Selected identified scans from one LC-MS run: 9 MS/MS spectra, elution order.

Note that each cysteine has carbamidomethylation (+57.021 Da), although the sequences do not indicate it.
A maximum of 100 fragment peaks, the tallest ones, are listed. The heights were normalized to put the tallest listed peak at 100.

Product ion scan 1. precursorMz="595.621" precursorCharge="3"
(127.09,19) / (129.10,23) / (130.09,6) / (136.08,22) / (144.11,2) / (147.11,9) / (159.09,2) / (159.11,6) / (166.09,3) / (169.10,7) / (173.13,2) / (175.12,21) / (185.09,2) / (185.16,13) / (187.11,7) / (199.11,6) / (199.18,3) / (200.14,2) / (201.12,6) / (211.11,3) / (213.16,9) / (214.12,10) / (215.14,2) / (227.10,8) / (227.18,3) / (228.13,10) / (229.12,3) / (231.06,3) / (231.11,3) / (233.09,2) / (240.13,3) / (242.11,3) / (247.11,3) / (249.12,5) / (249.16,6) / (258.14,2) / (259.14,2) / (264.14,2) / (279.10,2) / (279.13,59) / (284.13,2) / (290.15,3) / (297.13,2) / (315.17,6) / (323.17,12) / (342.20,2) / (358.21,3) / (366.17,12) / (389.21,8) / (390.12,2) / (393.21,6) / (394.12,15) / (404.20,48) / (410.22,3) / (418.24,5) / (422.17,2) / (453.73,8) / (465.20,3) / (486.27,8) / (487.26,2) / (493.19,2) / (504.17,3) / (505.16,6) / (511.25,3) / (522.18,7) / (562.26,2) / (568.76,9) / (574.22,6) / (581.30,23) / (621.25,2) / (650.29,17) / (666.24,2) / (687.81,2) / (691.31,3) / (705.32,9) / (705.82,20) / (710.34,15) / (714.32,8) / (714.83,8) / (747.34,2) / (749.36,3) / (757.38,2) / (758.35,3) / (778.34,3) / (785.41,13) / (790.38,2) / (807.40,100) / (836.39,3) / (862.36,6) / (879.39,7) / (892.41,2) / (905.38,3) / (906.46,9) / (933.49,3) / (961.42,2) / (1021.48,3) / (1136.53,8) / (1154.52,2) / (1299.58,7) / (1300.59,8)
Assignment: (carb)-KSVQYDDVPEYKDR
Match confidence: 99%
Share of listed intensity explained: 59%
Protein's organism: Homo sapiens
Matched peaks: 136.08 is immonium Y | 144.11 is a(1) | 159.11 is internal SV-CO | 169.10 is internal SV-H2O | 175.12 is y(1) | 187.11 is internal SV | 199.11 is internal PE-CO | 200.14 is internal VQ-CO | 227.10 is internal PE | 228.13 is internal VQ | 231.06 is internal DD | 242.11 is b(2)-NH3 | 259.14 is b(2) | 290.15 is y(2) | 315.17 is internal SVQ | 358.21 is b(3) | 394.12 is internal YDD | 404.20 is y(6)^2 | 418.24 is y(3) | 453.73 is y(7)^2 | 486.27 is b(4) | 493.19 is internal YDDV | 511.25 is y(8)^2 | 522.18 is internal QYDD | 568.76 is y(9)^2 | 581.30 is y(4) | 650.29 is y(10)^2 | 705.32 is y(11)-H2O^2 | 705.82 is y(11)-NH3^2 | 710.34 is y(5) | 714.32 is y(11)^2 | 714.83 is y(11)^2 isotope | 747.34 is b(6)-NH3 | 790.38 is y(6)-NH3 | 807.40 is y(6) | 862.36 is b(7)-NH3 | 879.39 is b(7) | 906.46 is y(7) | 961.42 is b(8)-NH3 | 1021.48 is y(8) | 1136.53 is y(9) | 1299.58 is y(10) | 1300.59 is y(10) isotope

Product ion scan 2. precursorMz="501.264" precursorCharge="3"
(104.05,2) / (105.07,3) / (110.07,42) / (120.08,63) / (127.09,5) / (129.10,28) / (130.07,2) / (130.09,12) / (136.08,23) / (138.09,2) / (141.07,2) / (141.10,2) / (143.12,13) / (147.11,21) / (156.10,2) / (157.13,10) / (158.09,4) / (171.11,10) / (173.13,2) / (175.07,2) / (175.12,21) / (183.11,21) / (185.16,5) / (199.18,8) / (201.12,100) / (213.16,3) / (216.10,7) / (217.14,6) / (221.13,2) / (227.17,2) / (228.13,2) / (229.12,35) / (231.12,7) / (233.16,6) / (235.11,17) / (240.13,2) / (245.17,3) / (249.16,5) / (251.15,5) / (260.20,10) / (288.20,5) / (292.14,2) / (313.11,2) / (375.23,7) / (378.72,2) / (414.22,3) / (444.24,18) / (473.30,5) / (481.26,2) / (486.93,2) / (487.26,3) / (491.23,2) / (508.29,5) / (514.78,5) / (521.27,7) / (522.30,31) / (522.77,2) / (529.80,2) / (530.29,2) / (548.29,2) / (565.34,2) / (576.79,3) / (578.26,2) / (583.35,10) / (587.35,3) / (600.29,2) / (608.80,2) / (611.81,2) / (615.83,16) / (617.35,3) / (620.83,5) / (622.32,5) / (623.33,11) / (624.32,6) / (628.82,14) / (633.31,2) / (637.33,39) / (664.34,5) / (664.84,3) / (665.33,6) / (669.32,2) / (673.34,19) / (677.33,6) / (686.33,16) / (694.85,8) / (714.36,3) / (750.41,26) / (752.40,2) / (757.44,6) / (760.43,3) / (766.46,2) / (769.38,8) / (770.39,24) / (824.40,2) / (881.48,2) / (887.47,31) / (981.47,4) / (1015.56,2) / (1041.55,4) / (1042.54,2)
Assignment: (carb)-LDSQKHIDFSLR
Match confidence: 99%
Share of listed intensity explained: 38%
Protein's organism: Homo sapiens
Matched peaks: 110.07 is immonium H | 120.08 is immonium F | 129.10 is a(1) | 158.09 is y(1)-NH3 | 175.12 is y(1) | 288.20 is y(2) | 375.23 is y(3) | 444.24 is y(7)^2 | 508.29 is y(8)^2 | 522.30 is y(4) | 615.83 is y(10)^2 | 637.33 is y(5) | 664.84 is y(11)-NH3^2 | 673.34 is y(11)^2 | 750.41 is y(6) | 887.47 is y(7) | 1015.56 is y(8)

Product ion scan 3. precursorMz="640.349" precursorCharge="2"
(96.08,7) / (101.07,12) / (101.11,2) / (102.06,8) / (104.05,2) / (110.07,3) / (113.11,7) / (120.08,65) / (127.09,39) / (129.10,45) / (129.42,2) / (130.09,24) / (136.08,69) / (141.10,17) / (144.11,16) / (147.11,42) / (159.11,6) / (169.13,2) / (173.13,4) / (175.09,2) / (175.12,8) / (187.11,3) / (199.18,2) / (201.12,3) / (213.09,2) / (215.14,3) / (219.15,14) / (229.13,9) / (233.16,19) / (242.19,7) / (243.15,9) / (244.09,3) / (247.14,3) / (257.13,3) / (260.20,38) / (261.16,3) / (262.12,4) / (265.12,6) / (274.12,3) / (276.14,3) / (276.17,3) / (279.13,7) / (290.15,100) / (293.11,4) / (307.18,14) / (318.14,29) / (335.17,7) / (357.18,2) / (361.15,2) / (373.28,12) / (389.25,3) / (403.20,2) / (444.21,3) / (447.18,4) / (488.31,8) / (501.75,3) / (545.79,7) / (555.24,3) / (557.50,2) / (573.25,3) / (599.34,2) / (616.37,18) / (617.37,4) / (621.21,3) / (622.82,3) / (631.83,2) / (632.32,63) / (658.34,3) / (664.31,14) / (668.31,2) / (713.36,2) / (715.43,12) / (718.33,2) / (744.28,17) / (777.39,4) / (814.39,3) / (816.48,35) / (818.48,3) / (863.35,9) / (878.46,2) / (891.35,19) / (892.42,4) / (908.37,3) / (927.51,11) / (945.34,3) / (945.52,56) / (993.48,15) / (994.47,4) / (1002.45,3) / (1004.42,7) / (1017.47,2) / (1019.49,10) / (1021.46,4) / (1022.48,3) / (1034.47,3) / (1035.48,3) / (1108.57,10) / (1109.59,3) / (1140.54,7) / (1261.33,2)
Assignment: (carb)-KYETVQDILK
Match confidence: 90%
Next best: K(carb)YETVQDILK 5%
Share of listed intensity explained: 44%
Protein's organism: Homo sapiens
Matched peaks (first sequence): 101.07 is immonium Q | 101.11 is immonium K | 102.06 is immonium E | 129.10 is y(1)-H2O | 130.09 is y(1)-NH3 | 136.08 is immonium Y | 144.11 is a(1) | 147.11 is y(1) | 242.19 is y(2)-H2O | 260.20 is y(2) | 307.18 is a(2) | 318.14 is b(2)-NH3 | 335.17 is b(2) | 357.18 is internal QDI | 373.28 is y(3) | 444.21 is internal TVQD | 447.18 is b(3)-NH3 | 488.31 is y(4) | 501.75 is b(8)-H2O^2 | 545.79 is y(9)-H2O^2 | 599.34 is y(5)-NH3 | 616.37 is y(5) | 631.83 is precursor-NH3^2 | 715.43 is y(6) | 816.48 is y(7) | 927.51 is y(8)-H2O | 945.52 is y(8)

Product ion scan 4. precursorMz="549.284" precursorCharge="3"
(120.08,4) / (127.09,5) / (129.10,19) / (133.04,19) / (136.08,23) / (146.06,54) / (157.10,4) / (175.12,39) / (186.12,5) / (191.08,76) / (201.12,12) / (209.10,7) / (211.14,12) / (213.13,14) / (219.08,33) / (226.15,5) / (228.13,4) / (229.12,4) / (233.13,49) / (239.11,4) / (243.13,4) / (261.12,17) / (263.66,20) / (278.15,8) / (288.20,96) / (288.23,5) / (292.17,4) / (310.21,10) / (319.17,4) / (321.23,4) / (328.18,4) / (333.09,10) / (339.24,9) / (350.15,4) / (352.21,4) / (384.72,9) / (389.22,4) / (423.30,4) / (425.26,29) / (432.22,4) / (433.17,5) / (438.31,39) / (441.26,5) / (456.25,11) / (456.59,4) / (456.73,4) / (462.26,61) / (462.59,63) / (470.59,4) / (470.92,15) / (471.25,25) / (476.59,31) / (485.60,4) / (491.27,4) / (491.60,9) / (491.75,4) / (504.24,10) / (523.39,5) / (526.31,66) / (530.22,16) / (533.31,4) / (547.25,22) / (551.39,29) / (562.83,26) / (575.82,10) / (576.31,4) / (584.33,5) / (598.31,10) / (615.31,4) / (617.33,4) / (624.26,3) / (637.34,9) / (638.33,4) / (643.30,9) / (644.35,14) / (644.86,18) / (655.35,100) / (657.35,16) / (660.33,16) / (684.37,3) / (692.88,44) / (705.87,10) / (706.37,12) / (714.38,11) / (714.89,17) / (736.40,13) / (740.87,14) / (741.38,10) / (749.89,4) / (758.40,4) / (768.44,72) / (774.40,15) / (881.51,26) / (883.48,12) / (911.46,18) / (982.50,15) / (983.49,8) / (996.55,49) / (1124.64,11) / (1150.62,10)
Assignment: (carb)-MSPYKDILETHLR
Match confidence: 99%
Share of listed intensity explained: 49%
Protein's organism: Homo sapiens
Matched peaks: 136.08 is immonium Y | 175.12 is y(1) | 213.13 is y(3)^2 | 263.66 is y(4)^2 | 288.20 is y(2) | 319.17 is y(5)-H2O^2 | 328.18 is y(5)^2 | 384.72 is y(6)^2 | 389.22 is internal PYK | 425.26 is y(3) | 441.26 is y(7)^2 | 462.26 is y(11)^3 | 462.59 is y(11)^3 isotope | 491.27 is y(12)^3 | 504.24 is internal PYKD | 526.31 is y(4) | 562.83 is y(9)^2 | 637.34 is y(5)-H2O | 644.35 is y(10)^2 | 644.86 is y(10)^2 isotope | 655.35 is y(5) | 684.37 is y(11)-NH3^2 | 692.88 is y(11)^2 | 736.40 is y(12)^2 | 768.44 is y(6) | 881.51 is y(7) | 996.55 is y(8) | 1124.64 is y(9)

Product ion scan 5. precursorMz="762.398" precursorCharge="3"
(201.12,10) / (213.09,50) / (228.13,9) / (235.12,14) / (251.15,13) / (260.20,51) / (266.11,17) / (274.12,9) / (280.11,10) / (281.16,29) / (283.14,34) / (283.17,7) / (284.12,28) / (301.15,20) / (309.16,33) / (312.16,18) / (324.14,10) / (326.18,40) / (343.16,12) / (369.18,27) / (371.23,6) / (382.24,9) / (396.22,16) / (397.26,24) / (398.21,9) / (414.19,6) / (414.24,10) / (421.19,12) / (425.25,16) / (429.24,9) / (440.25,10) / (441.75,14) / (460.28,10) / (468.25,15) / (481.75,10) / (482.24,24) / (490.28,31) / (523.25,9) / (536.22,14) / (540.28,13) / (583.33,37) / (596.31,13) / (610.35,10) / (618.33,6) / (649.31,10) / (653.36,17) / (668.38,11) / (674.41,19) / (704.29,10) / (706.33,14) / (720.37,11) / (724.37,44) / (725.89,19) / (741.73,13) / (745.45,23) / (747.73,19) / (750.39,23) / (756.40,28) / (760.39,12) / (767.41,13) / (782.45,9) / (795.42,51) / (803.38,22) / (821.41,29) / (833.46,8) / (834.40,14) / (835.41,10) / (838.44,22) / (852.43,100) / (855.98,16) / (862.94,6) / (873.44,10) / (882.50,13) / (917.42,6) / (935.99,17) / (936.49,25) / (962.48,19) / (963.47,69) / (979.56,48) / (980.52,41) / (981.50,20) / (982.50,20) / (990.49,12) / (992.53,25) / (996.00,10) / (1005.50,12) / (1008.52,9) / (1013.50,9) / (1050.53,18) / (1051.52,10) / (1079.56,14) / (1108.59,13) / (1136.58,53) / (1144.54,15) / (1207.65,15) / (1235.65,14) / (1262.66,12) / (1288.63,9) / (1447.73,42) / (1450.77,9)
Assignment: (carb)-GPKVDINAPDVGVQGPDWHLK
Match confidence: 99%
Share of listed intensity explained: 54%
Protein's organism: Homo sapiens
Matched peaks: 213.09 is internal PD | 228.13 is internal IN | 251.15 is internal HL | 260.20 is y(2) | 283.14 is internal NAP | 284.12 is internal APD | 309.16 is b(3)-NH3 | 312.16 is internal PDV | 324.14 is internal WH | 326.18 is b(3) | 343.16 is internal DIN | 369.18 is internal PDVG | 396.22 is internal INAP | 397.26 is y(3) | 398.21 is y(6)^2 | 425.25 is b(4) | 440.25 is internal PKVD | 468.25 is b(9)^2 | 481.75 is y(8)-H2O^2 | 482.24 is y(8)-NH3^2 | 523.25 is b(5)-NH3 | 536.22 is internal PDWH | 540.28 is b(5) | 583.33 is y(4) | 618.33 is y(11)^2 | 649.31 is internal PDWHL | 653.36 is b(6) | 724.37 is y(13)^2 | 767.41 is b(7) | 795.42 is y(6) | 821.41 is b(8)-NH3 | 835.41 is y(7)-NH3 | 838.44 is b(8) | 852.43 is y(7) | 962.48 is y(8)-H2O | 963.47 is y(8)-NH3 | 1050.53 is b(10) | 1079.56 is y(9) | 1136.58 is y(10) | 1235.65 is y(11) | 1447.73 is y(13)

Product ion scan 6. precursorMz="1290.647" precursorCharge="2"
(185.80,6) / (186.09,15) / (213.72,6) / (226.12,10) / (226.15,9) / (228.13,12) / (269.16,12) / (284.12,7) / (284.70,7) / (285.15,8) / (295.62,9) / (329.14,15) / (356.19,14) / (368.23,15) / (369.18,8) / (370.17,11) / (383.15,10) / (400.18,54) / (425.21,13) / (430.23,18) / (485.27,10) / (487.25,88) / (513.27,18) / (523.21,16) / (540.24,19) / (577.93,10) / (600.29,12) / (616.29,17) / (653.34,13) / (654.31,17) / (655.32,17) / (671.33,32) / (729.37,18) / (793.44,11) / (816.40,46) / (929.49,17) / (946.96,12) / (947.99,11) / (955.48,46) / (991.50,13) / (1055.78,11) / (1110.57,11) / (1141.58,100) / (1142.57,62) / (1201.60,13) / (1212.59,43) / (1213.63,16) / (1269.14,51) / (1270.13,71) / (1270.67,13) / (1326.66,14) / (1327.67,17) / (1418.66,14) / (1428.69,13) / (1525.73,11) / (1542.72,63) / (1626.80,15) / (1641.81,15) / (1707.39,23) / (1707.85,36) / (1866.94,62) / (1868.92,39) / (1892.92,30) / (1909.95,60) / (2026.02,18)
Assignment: ANVDISAPK(carb)VDTNAPDLSLEGPEGK
Match confidence: 99%
Share of listed intensity explained: 56%
Protein's organism: Homo sapiens
Matched peaks: 186.09 is b(2) | 269.16 is internal PK(carb) | 284.12 is internal APD | 285.15 is b(3) | 329.14 is internal NVD | 368.23 is internal PK(carb)V | 383.15 is b(4)-NH3 | 400.18 is b(4) | 430.23 is y(4) | 485.27 is a(5) | 487.25 is y(5) | 513.27 is b(5) | 600.29 is b(6) | 616.29 is y(6) | 654.31 is b(7)-NH3 | 655.32 is y(13)-NH3^2 | 671.33 is b(7) | 729.37 is y(7) | 816.40 is y(8) | 929.49 is y(9) | 946.96 is y(18)-NH3^2 | 955.48 is y(18)^2 | 1141.58 is y(11) | 1212.59 is y(12) | 1326.66 is y(13) | 1327.67 is y(13) isotope | 1525.73 is y(15)-NH3 | 1542.72 is y(15) | 1641.81 is y(16) | 1892.92 is y(18)-NH3 | 1909.95 is y(18)

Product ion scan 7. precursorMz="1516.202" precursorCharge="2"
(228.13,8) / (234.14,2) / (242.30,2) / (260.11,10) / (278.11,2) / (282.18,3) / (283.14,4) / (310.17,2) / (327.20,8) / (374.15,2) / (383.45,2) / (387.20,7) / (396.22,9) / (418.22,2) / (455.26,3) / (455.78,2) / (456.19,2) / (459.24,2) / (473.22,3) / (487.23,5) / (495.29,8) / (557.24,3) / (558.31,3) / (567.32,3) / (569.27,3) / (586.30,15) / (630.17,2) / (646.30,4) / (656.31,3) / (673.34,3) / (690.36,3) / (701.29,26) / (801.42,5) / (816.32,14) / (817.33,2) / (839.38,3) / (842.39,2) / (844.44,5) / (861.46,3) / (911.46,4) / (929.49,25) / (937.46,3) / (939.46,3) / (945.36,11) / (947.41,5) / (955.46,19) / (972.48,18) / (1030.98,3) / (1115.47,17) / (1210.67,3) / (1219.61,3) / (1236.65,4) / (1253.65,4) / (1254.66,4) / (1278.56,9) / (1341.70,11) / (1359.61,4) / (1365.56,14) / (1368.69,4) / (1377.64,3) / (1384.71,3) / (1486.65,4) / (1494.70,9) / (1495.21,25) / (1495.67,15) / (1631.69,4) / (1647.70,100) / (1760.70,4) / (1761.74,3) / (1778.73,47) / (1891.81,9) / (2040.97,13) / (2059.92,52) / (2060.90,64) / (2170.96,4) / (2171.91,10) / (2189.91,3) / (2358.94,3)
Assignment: LNVCVSK(carb)QPAIMPGQSYGLEDGSCSYK
Match confidence: 99%
Share of listed intensity explained: 60%
Protein's organism: Homo sapiens
Matched peaks: 228.13 is b(2) | 260.11 is internal VC | 282.18 is internal PAI | 283.14 is internal PGQ | 310.17 is y(2) | 327.20 is b(3) | 374.15 is internal NVC | 387.20 is internal SK(carb)Q | 459.24 is a(4) | 473.22 is internal NVCV | 487.23 is b(4) | 557.24 is y(4) | 558.31 is a(5) | 569.27 is b(5)-NH3 | 586.30 is b(5) | 656.31 is b(6)-NH3 | 673.34 is b(6) | 701.29 is y(6) | 816.32 is y(7) | 844.44 is b(7) | 945.36 is y(8) | 955.46 is b(8)-NH3 | 972.48 is b(8) | 1115.47 is y(10) | 1236.65 is b(11)-NH3 | 1253.65 is b(11) | 1365.56 is y(12) | 1384.71 is b(12) | 1647.70 is y(15) | 1760.70 is y(16)-H2O | 1761.74 is y(16)-NH3 | 1778.73 is y(16) | 1891.81 is y(17) | 2059.92 is y(19) | 2170.96 is y(20)-NH3

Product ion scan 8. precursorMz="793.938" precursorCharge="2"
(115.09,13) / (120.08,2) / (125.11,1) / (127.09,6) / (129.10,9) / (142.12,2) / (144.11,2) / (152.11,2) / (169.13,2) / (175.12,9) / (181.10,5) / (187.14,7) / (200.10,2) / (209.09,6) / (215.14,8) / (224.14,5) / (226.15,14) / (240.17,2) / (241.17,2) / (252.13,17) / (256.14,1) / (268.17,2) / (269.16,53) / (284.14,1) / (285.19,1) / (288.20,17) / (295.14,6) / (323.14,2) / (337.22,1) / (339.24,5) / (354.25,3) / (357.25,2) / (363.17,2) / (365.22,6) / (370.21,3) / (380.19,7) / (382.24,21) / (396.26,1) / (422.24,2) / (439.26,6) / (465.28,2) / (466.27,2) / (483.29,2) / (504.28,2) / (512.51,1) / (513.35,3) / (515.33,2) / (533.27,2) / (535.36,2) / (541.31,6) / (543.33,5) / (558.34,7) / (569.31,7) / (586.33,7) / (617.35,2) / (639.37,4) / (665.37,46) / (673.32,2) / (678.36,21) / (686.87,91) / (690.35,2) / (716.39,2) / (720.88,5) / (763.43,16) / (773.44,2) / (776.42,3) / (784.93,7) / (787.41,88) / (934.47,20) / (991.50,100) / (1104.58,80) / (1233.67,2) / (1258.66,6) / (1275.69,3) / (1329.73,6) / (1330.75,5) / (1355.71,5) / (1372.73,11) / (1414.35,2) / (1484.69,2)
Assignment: LTPK(carb)IGFPWSEIR
Match confidence: 85%
Next best: (carb)-LTPKIGFPWSEIR 15%
Share of listed intensity explained: 69%
Matched peaks (first sequence): 120.08 is immonium F | 175.12 is y(1) | 187.14 is a(2) | 215.14 is b(2) | 241.17 is internal PK(carb)-CO | 256.14 is internal PW-CO | 269.16 is internal PK(carb) | 284.14 is internal PW | 285.19 is internal K(carb)I | 288.20 is y(2) | 370.21 is internal TPK(carb) | 382.24 is internal PK(carb)I | 439.26 is internal PK(carb)IG | 465.28 is b(4)-H2O | 483.29 is b(4) | 504.28 is y(4) | 586.33 is internal PK(carb)IGF | 678.36 is y(11)-NH3^2 | 686.87 is y(11)^2 | 690.35 is y(5) | 784.93 is precursor-H2O^2 | 787.41 is y(6) | 934.47 is y(7) | 991.50 is y(8) | 1104.58 is y(9) | 1258.66 is y(10)-NH3 | 1275.69 is y(10) | 1355.71 is y(11)-NH3 | 1372.73 is y(11)

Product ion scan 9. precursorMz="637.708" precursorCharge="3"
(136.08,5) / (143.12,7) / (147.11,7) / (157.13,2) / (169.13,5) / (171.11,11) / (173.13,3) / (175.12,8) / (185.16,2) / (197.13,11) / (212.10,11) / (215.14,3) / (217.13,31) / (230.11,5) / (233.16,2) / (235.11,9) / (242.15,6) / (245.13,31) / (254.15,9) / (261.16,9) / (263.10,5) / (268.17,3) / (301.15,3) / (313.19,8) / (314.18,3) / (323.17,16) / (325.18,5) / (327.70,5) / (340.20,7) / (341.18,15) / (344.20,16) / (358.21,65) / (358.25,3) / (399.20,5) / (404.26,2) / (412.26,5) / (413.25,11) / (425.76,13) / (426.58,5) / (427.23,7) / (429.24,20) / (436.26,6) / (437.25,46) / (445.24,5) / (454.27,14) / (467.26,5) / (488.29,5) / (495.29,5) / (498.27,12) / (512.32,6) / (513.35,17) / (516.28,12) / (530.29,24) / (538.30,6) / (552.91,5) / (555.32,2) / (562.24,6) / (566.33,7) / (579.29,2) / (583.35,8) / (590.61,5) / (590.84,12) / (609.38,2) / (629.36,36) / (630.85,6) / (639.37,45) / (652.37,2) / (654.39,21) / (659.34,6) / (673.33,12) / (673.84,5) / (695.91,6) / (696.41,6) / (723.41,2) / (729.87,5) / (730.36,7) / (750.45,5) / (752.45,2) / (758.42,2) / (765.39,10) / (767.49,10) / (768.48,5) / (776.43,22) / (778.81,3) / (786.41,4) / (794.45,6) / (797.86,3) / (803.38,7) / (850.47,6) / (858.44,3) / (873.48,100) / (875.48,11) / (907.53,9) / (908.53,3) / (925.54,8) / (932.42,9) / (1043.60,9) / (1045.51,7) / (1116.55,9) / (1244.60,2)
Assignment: (carb)-VAAKVAALTGLPFVTAPNK
Match confidence: 98%
Share of listed intensity explained: 62%
Protein's organism: Homo sapiens
Matched peaks: 143.12 is internal VA-CO | 147.11 is y(1) | 171.11 is internal VA | 197.13 is internal LT-H2O | 212.10 is internal PN | 215.14 is internal LT | 217.13 is internal PF-CO | 242.15 is internal VAA | 245.13 is internal PF | 261.16 is y(2) | 268.17 is internal GLP | 327.70 is b(7)^2 | 340.20 is y(3)-H2O | 341.18 is y(3)-NH3 | 344.20 is internal PFV | 358.21 is y(3) | 413.25 is b(4) | 425.76 is b(9)-H2O^2 | 429.24 is y(4) | 437.25 is y(8)^2 | 445.24 is internal PFVT | 454.27 is b(10)-H2O^2 | 495.29 is b(5)-NH3 | 512.32 is b(5) | 516.28 is internal PFVTA | 530.29 is y(5) | 566.33 is b(6)-NH3 | 583.35 is b(6) | 629.36 is y(6) | 654.39 is b(7) | 750.45 is b(8)-NH3 | 758.42 is y(7)-H2O | 767.49 is b(8) | 776.43 is y(7) | 873.48 is y(8) | 907.53 is b(10)-H2O | 908.53 is b(10)-NH3 | 925.54 is b(10) | 1043.60 is y(10)

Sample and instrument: Sample organism: Homo sapiens. Recorded for this sample: strain: LoVo. Protein digestion was performed with trypsin. Fragmentation type: HCD.